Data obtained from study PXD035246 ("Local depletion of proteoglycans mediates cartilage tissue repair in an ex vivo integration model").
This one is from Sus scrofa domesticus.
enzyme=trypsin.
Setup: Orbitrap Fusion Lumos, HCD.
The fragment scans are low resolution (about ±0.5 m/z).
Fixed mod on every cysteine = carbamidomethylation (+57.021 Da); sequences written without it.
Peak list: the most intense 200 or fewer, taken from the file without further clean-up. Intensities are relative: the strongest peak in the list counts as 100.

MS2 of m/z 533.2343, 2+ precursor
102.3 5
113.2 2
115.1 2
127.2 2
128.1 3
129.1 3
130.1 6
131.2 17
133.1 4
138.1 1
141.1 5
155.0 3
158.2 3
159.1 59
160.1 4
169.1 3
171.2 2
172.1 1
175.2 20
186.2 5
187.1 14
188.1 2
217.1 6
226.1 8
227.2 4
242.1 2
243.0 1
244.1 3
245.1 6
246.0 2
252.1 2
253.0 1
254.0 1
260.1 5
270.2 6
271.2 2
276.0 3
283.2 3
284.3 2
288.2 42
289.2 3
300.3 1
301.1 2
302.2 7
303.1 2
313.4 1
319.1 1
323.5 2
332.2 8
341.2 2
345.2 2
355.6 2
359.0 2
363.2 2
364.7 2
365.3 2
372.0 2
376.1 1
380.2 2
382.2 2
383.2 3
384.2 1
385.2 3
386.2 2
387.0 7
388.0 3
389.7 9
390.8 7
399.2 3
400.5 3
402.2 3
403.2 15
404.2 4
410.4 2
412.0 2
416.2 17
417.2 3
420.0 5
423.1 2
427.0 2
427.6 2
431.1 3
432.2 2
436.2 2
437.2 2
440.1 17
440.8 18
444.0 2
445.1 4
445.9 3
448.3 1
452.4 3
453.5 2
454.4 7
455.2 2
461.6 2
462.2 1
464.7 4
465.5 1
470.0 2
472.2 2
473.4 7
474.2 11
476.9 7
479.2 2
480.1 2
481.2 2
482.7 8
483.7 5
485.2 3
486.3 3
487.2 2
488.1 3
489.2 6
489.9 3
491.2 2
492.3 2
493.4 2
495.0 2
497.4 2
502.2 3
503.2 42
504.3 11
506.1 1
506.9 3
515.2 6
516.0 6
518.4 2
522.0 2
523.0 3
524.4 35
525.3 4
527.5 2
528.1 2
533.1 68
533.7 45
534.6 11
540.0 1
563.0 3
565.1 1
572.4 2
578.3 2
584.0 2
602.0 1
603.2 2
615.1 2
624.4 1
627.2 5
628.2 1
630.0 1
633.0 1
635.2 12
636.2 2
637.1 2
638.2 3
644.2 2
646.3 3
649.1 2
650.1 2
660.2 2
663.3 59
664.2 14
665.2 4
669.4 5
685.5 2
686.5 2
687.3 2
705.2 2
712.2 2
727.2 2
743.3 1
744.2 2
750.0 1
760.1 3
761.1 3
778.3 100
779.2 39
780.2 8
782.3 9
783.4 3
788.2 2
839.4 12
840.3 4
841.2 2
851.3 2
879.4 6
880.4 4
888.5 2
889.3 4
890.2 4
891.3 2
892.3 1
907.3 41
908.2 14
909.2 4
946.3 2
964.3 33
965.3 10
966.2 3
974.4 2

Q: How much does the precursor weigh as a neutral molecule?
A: By the relation M = (m/z − 1.00728) × 2, M is 1064.454 Da.

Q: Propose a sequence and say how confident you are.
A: TGEDCSQLR - firm

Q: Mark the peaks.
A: y1 at 175.2, y2 at 288.2, y3 at 416.2, y4 at 503.2, y5 at 663.3, y6 at 778.3, y6++ at 389.7, y7 at 907.3, y8 at 964.3, b2 at 159.1, b4 at 403.2, y3-NH3 at 399.2, b2-H2O at 141.1, b4-H2O at 385.2, a2 at 131.2, a3 at 260.1, parent-H2O++ at 524.4, b4 iso1 at 404.2, y3 iso1 at 417.2, y4 iso1 at 504.3, y5 iso1 at 664.2, y6 iso1 at 779.2, y7 iso1 at 908.2, y8 iso1 at 965.3